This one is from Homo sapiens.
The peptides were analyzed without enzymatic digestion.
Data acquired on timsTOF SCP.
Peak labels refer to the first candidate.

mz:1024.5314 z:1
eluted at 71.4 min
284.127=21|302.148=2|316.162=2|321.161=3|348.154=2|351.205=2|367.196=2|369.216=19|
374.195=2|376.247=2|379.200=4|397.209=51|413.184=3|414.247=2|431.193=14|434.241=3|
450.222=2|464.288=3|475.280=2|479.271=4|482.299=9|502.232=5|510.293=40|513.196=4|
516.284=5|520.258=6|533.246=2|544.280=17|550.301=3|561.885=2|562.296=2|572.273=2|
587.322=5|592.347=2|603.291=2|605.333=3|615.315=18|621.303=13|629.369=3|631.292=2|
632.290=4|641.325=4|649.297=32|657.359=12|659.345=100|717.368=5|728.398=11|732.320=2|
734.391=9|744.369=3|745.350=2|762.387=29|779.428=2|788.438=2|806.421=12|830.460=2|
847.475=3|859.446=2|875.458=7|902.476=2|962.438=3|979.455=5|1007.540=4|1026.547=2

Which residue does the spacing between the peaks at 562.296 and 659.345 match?
Observed difference: 97.049. Matching residue: proline (P). Residue mass: 97.053.

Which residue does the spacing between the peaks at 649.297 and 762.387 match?
The gap is 113.090, which matches leucine or isoleucine (L/I), residue mass 113.084.

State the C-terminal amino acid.
M, that is, methionine.

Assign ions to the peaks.
m/z 562.30: y5
m/z 659.35: y6
m/z 806.42: y7
m/z 520.26: b5
m/z 649.30: b6
m/z 762.39: b7
m/z 875.46: b8
m/z 544.28: y5-H2O
m/z 641.33: y6-H2O
m/z 859.45: y8-H2O
m/z 502.23: b5-H2O
m/z 631.29: b6-H2O
m/z 744.37: b7-H2O
m/z 621.30: a6
m/z 734.39: a7
m/z 847.48: a8
m/z 284.13: internal PGE
m/z 302.15: internal FPG
m/z 316.16: internal AFP
m/z 397.21: internal PGEI
m/z 431.19: internal FPGE
m/z 510.29: internal PGEIL

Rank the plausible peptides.
FAFPGEILM 0.99

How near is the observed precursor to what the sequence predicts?
The theoretical value, m/z 1024.5172, yields a relative error of +13.8 ppm.

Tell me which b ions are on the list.
b5, b6, b7 and b8.

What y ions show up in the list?
y5, y6 and y7.

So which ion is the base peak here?
The ion at m/z 659.345 is y6, corresponding to the last 6 residues (PGEILM), charge 1+.